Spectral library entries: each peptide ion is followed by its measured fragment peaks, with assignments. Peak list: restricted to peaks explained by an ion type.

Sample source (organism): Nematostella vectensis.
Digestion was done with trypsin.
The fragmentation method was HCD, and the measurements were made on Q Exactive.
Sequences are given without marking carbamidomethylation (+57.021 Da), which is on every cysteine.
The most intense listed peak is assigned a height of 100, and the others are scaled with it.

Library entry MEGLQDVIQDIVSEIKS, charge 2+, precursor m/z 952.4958
143.118	8	int. GL-28
171.113	10	int. GL
187.071	7	int. EG
217.083	7	int. SE
233.096	27	a2
234.146	57	y2
242.151	8	int. LQ
242.187	18	int. IK
244.093	16	int. QD
261.091	47	b2
299.174	11	int. GLQ
300.154	10	int. EGL
316.151	6	int. VSE
318.113	100	b3
328.188	5	int. DVI
330.168	6	int. SEI
343.162	12	int. QDV
347.230	21	y3
357.177	13	int. LQD
403.203	51	a4
414.198	14	int. GLQD
429.234	7	int. IVSE
431.196	20	b4
456.247	12	int. LQDV
458.266	7	y4-18
476.274	11	y4
559.257	15	b5
563.307	49	y5
656.271	10	b6-18
662.375	27	y6
674.280	15	b6
745.360	7	a7
755.348	6	b7-18
756.331	5	b7-17
773.351	17	b7
775.461	11	y7
886.436	9	b8
890.487	24	y8
1000.527	6	y9-18
1001.517	11	y9-17
1018.547	41	y9
1129.520	11	b10
1131.629	66	y10
1230.701	21	y11
1345.727	42	y12
1456.757	18	y13-17
1473.787	24	y13
1643.895	12	y15
Match probability: 0.99

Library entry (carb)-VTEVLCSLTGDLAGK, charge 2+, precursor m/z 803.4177
115.087	14	a1
129.103	14	y1-18
143.082	14	b1
201.124	20	int. SL
204.136	27	y2
215.139	14	int. LT
226.119	22	b2-18
231.098	22	int. TE
244.128	23	b2
275.173	14	y3
330.166	23	int. TEV
355.164	94	b3-18
373.172	100	b3
472.245	62	b4
560.304	26	y6
661.351	28	y7
861.472	27	y9
1021.497	66	y10
1134.597	22	y11
1233.662	18	y12
Match probability: 0.85

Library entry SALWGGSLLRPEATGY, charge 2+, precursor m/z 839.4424
131.082	7	a2
136.076	11	Y immonium
159.077	19	b2
159.092	82	W immonium
182.082	12	y1
201.124	3	int. SL
227.103	4	int. PE
239.104	12	y2
244.109	3	int. WG
272.159	30	b3
298.141	5	int. PEA
300.171	9	int. LW
301.130	7	int. WGG
340.152	6	y3
399.188	4	int. PEAT
411.188	3	y4
430.246	6	a4
458.241	12	b4
487.267	3	a5
497.252	3	b5-18
515.259	6	b5
561.306	4	b11-17^2
637.285	18	y6
695.350	3	y13-17^2
703.859	4	y13^2
754.389	3	b8-18
793.387	21	y7
906.471	19	y8
1019.557	13	y9
1041.589	24	b10
1106.589	11	y10
1163.610	29	y11
1202.611	4	y12-18
1220.632	100	y12
1267.695	4	b12
1338.724	7	b13
1406.712	29	y13
Match probability: 0.99

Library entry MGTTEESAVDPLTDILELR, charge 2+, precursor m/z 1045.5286
175.120	11	y1
185.093	6	int. DP-28
197.130	4	int. LT-18
201.124	7	int. DI-28
211.145	5	int. PL
213.087	4	int. DP
215.139	4	int. LT
229.119	6	int. DI
231.099	7	int. TE
259.093	5	int. EE
272.107	4	b3-18
288.204	15	y2
290.118	4	b3
360.142	8	int. TEE
373.155	8	b4-18
417.247	10	y3
502.199	9	b5-18
520.210	5	b5
530.334	8	y4
631.242	10	b6-18
643.416	16	y5
649.248	6	b6
718.276	4	b7-18
758.447	7	y6
789.309	9	b8-18
807.317	9	b8
859.487	7	y7
888.381	6	b9-18
906.394	5	b9
972.578	4	y8
1021.410	9	b10
1069.629	100	y9
1184.660	72	y10
1283.725	40	y11
1354.762	25	y12
1441.799	34	y13
1570.836	15	y14
Match probability: 0.99